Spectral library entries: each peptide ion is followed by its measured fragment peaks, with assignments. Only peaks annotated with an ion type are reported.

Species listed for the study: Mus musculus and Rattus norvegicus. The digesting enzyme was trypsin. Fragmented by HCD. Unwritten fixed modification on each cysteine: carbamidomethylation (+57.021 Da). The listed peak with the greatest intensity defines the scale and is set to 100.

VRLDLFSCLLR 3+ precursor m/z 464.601
120.082	100	imm. F
133.043	5	imm. C(cam)
175.120	20	y(1)
239.151	5	b(2)-NH3
242.648	3	b(4)^2+
246.127	5	internal CL-CO
248.071	9	internal SC
256.178	4	b(2)
271.178	4	y(2)-NH3
274.122	3	internal CL
288.204	14	y(2)
361.154	5	internal SCL
384.261	3	y(3)-NH3
401.289	25	y(3)
484.290	84	b(4)
561.320	25	y(4)
569.376	5	a(5)
597.374	54	b(5)
630.339	5	y(5)-H2O
648.352	62	y(5)
716.445	6	a(6)
744.443	12	b(6)
777.413	4	y(6)-H2O
795.416	4	y(6)
813.463	5	b(7)-H2O
Reliability: 99%